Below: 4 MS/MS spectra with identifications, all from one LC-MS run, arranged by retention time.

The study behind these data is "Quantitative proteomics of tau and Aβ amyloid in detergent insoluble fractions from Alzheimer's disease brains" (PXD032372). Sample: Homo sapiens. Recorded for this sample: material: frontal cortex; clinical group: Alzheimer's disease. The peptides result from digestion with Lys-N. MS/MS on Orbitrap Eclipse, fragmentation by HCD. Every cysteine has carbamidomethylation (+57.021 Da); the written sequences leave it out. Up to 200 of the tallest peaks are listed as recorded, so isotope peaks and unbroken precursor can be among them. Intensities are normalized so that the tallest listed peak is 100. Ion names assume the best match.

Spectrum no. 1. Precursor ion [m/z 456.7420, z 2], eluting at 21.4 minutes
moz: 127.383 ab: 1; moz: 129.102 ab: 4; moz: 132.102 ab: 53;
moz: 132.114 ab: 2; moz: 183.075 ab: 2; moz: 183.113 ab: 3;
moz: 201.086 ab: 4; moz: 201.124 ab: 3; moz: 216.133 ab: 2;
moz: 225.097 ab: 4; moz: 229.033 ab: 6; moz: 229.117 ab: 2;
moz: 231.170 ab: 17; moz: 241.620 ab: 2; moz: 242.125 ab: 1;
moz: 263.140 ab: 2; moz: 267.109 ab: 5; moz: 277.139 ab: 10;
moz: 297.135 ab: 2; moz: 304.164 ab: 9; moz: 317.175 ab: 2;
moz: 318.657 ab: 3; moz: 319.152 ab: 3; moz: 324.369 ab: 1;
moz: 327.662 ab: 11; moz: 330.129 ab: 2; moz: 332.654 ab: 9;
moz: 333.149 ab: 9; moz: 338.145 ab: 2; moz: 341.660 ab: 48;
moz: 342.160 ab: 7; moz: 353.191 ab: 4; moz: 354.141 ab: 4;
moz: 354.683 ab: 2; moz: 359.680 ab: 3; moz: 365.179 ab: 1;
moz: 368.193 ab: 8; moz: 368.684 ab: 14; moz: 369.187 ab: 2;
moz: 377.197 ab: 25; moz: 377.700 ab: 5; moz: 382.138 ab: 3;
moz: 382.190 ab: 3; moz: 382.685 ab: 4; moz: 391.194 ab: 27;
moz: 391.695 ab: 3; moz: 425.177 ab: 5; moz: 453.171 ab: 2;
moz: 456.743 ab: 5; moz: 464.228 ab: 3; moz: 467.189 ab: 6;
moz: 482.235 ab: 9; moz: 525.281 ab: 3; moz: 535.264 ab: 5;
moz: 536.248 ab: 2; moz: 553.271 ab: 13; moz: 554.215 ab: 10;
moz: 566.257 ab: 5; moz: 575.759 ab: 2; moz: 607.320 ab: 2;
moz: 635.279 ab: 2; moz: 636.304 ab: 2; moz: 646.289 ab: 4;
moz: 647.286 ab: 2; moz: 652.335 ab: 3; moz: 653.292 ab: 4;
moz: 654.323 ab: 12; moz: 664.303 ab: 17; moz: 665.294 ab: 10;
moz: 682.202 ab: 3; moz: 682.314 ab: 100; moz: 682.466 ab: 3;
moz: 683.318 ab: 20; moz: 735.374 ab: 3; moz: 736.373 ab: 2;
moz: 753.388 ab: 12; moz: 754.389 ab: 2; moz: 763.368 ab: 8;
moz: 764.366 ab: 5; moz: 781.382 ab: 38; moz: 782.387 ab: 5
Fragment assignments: 132.102: y1, 231.170: y2, 216.133: b2, 353.191: b3, 482.235: b4, 241.620: b4++, 553.271: b5, 277.139: b5++, 682.314: b6, 341.660: b6++, 781.382: b7, 391.194: b7++, 464.228: b4-H2O, 535.264: b5-H2O, 536.248: b5-NH3, 664.303: b6-H2O, 665.294: b6-NH3, 332.654: b6-H2O++, 333.149: b6-NH3++, 763.368: b7-H2O, 382.190: b7-H2O++, 382.685: b7-NH3++, 654.323: a6, 753.388: a7, 456.743: precursor++, 183.075: int(EA-H2O), 201.086: int(EA), 201.124: int(EV-CO), 225.097: int(SH), 229.117: int(EV), 267.109: int(HE), 330.129: int(EAE), 338.145: int(HEA), 354.141: int(SHE), 425.177: int(SHEA), 467.189: int(HEAE), 342.160: b6++ iso1, 391.695: b7++ iso1, 683.318: b6 iso1, 754.389: a7 iso1, 764.366: b7-H2O iso1, 782.387: b7 iso1
Assignment: KSHEAEVL
Probability correct: 0.99
Mass error: -2.0 ppm | From protein: Stathmin (STMN1, P16949) | Order taken from the database: K1-S2

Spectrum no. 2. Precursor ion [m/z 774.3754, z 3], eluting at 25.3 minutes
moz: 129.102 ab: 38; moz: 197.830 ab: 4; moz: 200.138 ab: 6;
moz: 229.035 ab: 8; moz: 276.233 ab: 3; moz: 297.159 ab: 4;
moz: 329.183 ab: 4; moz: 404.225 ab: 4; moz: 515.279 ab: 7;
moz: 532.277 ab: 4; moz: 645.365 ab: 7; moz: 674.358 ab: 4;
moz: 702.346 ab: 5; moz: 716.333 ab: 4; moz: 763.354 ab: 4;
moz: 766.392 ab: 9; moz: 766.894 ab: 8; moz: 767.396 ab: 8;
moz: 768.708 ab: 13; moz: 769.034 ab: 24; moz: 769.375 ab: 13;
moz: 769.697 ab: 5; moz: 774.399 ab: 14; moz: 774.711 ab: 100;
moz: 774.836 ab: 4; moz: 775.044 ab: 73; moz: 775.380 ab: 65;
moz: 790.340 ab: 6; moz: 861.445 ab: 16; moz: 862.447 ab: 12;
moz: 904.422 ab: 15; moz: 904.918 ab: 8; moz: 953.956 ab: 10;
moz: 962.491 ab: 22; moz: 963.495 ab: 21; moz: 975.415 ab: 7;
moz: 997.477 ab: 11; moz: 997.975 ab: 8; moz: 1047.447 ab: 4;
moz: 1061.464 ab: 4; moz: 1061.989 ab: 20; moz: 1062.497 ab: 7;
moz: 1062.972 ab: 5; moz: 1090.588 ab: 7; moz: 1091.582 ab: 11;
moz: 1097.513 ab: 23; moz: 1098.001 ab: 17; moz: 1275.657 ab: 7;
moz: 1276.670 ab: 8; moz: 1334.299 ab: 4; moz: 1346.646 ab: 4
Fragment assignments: 404.225: y4, 532.277: y5, 645.365: y6, 861.445: y8, 962.491: y9, 1090.588: y10, 1275.657: y12, 766.392: y15++, 200.138: b2, 329.183: b3, 515.279: b5, 790.340: b7, 975.415: b9, 768.708: precursor-NH3+++, 766.894: y15++ iso1, 767.396: y15++ iso2, 862.447: y8 iso1, 963.495: y9 iso1, 1276.670: y12 iso1
Assignment: KAESVCDGQAGQKTSEIQARGT
Probability correct: 0.99
Mass error: -1.4 ppm | From protein: Isoform 2 of Breast carcinoma-amplified sequence 1 (BCAS1, O75363-2) | Order taken from the database: K1-A2, S4-V5, C6-D7, G8-Q9, G11-Q12, S15-E16, A19-T22

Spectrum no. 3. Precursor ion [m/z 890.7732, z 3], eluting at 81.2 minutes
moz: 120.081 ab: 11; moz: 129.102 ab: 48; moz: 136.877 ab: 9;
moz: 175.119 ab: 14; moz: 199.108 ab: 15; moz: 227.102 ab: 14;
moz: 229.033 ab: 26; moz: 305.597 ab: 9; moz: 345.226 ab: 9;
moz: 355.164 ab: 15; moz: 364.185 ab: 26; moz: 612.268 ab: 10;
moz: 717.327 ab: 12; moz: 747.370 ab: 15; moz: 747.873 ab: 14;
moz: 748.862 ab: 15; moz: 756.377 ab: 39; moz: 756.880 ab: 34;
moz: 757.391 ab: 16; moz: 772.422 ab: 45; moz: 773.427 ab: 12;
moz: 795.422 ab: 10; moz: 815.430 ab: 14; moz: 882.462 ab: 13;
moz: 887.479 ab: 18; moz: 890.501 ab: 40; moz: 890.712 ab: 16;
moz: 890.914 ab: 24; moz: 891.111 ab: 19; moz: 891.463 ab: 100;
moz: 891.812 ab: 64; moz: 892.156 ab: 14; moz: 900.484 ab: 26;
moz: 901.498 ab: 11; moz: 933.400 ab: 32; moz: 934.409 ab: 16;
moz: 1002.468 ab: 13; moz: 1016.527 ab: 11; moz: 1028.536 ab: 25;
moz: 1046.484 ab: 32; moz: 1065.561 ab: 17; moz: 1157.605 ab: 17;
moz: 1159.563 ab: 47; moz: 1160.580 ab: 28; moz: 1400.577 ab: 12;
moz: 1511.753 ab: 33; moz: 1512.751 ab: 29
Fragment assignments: 175.119: y1, 345.226: y3, 772.422: y7, 900.484: y8, 1028.536: y9, 1157.605: y10, 1511.753: y13, 756.377: y13++, 717.327: b6, 933.400: b8, 1046.484: b9, 1159.563: b10, 882.462: y8-H2O, 747.370: y13-H2O++, 748.862: b13-NH3++, 199.108: int(PE-CO), 227.102: int(PE), 355.164: int(PEQ), 747.873: y13-H2O++ iso1, 756.880: y13++ iso1, 773.427: y7 iso1, 934.409: b8 iso1, 1512.751: y13 iso1
Assignment: KACDELTDILPEQEQQGLQEAVR
Probability correct: 0.90
Mass error: +0.4 ppm | From protein: Nesprin-1 (SYNE1, Q8NF91) | Order taken from the database: K1-L6, T7-D8, P11-Q13, G17-E20, A21-V22

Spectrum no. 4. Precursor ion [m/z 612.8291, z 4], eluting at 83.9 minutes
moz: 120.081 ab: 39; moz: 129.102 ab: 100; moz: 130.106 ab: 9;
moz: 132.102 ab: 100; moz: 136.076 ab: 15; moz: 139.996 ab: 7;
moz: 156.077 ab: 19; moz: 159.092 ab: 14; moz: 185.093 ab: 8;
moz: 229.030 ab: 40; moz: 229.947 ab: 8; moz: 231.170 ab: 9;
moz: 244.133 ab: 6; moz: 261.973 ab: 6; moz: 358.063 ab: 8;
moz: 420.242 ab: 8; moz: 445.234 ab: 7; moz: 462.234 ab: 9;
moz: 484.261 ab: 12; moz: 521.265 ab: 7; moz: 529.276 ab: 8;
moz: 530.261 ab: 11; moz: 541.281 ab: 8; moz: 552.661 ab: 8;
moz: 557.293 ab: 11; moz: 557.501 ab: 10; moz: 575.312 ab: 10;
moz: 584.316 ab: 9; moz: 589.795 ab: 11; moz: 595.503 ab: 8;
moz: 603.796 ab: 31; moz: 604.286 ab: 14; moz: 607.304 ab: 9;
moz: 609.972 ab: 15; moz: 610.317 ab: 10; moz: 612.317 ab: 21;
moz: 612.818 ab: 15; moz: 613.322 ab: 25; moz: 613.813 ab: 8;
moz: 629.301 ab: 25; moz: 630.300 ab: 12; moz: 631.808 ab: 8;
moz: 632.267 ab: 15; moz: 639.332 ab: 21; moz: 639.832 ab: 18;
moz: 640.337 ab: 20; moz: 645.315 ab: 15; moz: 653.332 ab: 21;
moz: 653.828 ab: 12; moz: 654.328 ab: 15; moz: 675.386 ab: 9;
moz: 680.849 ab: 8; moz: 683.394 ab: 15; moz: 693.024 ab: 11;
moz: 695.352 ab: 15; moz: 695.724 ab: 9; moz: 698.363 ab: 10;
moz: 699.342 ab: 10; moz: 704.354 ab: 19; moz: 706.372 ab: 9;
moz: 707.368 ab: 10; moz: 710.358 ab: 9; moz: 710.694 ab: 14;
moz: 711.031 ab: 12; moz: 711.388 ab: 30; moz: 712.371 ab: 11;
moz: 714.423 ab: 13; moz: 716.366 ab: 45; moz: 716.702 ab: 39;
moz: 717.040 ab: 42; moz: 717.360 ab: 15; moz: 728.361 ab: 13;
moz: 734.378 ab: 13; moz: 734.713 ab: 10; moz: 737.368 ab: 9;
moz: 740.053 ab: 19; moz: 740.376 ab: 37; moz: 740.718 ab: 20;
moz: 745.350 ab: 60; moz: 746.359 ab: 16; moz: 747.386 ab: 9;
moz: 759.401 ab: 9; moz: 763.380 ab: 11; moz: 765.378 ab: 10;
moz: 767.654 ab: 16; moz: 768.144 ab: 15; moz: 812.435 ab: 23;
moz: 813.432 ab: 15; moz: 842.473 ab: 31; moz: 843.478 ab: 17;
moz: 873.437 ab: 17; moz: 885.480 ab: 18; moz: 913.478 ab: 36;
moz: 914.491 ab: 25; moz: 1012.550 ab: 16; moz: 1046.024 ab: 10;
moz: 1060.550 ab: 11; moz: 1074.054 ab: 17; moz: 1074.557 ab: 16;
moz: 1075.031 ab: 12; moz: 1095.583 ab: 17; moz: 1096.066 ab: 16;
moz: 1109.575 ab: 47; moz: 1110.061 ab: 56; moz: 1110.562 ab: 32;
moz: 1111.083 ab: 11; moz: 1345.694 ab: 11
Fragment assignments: 132.102: y1, 231.170: y2, 714.423: y7, 842.473: y8, 244.133: b2, 632.267: b5, 745.350: b6, 873.437: b7, 530.261: b9++, 603.796: b10++, 653.332: b11++, 1074.054: b19++, 716.366: b19+++, 1109.575: b20++, 740.053: b20+++, 717.360: a6, 462.234: int(KGEF), 120.081: F immonium, 159.092: W immonium, 653.828: b11++ iso1, 654.328: b11++ iso2, 716.702: b19+++ iso1, 717.040: b19+++ iso2, 746.359: b6 iso1, 843.478: y8 iso1, 1074.557: b19++ iso1
Assignment: KDDSWLKGEFVTTVQQRGAAVI
Probability correct: 0.99
Mass error: +2.6 ppm | From protein: Malate dehydrogenase, cytoplasmic (MDH1, P40925) | Order taken from the database: K1-D2, D3-W5, G8-E9, T12-V14, Q16-A19